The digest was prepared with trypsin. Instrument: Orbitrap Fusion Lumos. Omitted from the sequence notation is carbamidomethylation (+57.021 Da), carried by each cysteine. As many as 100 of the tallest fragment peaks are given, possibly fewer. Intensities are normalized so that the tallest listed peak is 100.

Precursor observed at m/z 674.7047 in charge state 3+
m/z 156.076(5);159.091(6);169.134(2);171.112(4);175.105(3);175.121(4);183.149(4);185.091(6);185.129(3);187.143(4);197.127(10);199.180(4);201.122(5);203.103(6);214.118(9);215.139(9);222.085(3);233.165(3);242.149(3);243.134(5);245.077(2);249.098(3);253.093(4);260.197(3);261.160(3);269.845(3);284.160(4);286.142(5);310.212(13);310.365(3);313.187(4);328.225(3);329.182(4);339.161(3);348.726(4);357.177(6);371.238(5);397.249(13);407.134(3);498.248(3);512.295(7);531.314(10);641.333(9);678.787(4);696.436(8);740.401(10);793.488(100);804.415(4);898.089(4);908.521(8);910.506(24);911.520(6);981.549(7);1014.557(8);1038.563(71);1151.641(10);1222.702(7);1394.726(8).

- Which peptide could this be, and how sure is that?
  {"TTVNVLGDAIGAGLVEHLSR": 0.99}

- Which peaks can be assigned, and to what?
  - y(10), 1038.56
- y(8), 910.51
- y(11), 1151.64
- y(6), 740.40
- y(5), 641.33
- y(14), 1394.73
- y(9), 981.55
- y(4), 512.30
- y(12), 1222.70
- b(2)-H2O, 185.09
- b(2), 203.10
- LGDA internal, 357.18
- VNV internal, 313.19
- b(3)-H2O, 284.16
- y(1), 175.12
- AIG internal, 242.15
- b(5)-NH3, 498.25
- a(2), 175.11

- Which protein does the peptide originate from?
  Amino acid transporter (g.37197, A0A1B6EPJ0, Cuerna arida), residues 477 to 496; the same sequence is also encoded elsewhere (other genes: 1).

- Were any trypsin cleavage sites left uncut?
  No missed cleavages.

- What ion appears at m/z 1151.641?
  m/z 1151.641 = y(11); the last 11 residues (IGAGLVEHLSR), charge 1+.

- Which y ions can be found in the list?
  y1, y4, y5, y6, y8, y9, y10, y11, y12 and y14.